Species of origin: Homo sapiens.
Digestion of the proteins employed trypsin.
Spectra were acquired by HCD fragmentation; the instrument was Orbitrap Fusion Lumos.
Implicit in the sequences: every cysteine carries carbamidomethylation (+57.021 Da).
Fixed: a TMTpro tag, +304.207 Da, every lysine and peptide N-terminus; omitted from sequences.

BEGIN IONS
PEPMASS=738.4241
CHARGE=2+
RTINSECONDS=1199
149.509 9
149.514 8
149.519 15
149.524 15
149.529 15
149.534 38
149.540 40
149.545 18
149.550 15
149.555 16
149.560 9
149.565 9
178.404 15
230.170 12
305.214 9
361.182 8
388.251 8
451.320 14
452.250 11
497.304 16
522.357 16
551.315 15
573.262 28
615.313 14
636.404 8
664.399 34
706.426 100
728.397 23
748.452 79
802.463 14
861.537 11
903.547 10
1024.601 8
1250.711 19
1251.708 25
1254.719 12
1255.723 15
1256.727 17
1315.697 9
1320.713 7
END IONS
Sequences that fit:
* M[Oxidation]YLPEAK	0.99
Formula: C55[13C]14H112N10[15N]4O18S | Theoretical neutral mass: 1474.8351 Da | Precursor mass error: -1.0 ppm | Bond coverage: 5 of 6 | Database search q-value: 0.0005 | Species: Homo sapiens | Specificity: one end was not made by the enzyme | Order taken from the database: P4-E5
What each peak is: 451.320 = y1 +K, 522.357 = y2 +A, 748.452 = y4 +PE, 861.537 = y5 +L, 1024.601 = y6 +Y, 452.250 = b1 +M[Oxidation], 615.313 = b2 +Y, 728.397 = b3 +L, 551.315 = b2-CH4SO, 664.399 = b3-CH4SO, 706.426 = prec-CH4SO²⁺, 305.214 = cleaved tag